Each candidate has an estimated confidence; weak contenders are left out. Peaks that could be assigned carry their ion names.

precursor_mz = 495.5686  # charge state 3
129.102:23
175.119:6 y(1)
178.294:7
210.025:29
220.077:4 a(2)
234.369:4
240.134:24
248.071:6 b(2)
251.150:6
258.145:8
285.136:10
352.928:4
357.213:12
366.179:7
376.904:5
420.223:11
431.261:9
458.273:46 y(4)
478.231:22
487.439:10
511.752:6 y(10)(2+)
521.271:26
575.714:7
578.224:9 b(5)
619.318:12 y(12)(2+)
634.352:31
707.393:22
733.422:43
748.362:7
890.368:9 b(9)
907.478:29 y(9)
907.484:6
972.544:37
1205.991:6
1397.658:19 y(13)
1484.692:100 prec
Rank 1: SC[Carbamidomethyl]SKDPSGAHPSVR
Estimated probability: 99%
PTMs: carbamidomethylation on C2; Chemical formula: C59H97N21O22S; Monoisotopic mass: 1483.6838 Da; Precursor mass error: +0.1 ppm; Bond coverage: 7 of 13; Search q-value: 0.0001; Organism: Mus musculus; Residues whose order the peaks leave open: S3-K4, P6-A9, P11-V13

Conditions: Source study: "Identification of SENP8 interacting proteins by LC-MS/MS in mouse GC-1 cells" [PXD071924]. Sample organism: Mus musculus. Experimental condition: strain: GC-1 spermatogonial cell line; material: cell lysate; genotype: Flag-SENP8 overexpression; extract: anti-Flag immunoprecipitation, in-gel digest. enzyme=trypsin. Measured on Orbitrap Fusion Lumos. Where isotope peaks gave a fragment's charge, it was converted to its singly charged m/z.